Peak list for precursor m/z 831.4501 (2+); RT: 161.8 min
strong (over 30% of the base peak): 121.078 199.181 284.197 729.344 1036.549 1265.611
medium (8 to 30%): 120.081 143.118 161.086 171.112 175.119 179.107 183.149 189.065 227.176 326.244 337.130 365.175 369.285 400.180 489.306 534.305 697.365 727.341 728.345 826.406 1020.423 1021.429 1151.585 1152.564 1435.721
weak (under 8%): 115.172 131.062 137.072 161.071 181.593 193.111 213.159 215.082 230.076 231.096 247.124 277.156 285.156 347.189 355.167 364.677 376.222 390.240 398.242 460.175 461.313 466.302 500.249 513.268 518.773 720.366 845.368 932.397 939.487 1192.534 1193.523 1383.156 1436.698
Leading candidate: LLGINDPIEYPVYR
How sure: 99%
Close rivals: none close
Monoisotopic mass: 1660.8825 Da
Bond coverage: 10 of 13
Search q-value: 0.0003
Protein match: Uncharacterized protein (LOC112293626, A0A2K1J972)
Taxon: Physcomitrium patens
Precursor neutral mass: 1660.886 Da
Order not shown by the fragments: P11-Y13
Peak identities: {"1036.549": "y8", "284.197": "b3", "1265.611": "y10", "199.181": "a2", "534.305": "y4", "227.176": "b2", "143.118": "int LG-CO", "697.365": "y5", "1151.585": "y9", "1435.721": "y12", "826.406": "y6", "171.112": "int LG", "175.119": "y1", "400.180": "int GIND", "939.487": "y7", "518.773": "y8(2+)", "230.076": "int ND", "285.156": "int GIN", "398.242": "int LGIN"}

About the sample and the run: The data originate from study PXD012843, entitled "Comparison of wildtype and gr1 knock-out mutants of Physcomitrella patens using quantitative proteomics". Sample species: Physcomitrium patens. Experimental condition: material: protonema; treatment: high light; time: 1 h; mixed genotypes: wild type background (plastid roGFP2 sensor line) and gr1 knockout. The digest was prepared with trypsin. The fragmentation method was HCD, and the measurements were made on Q Exactive.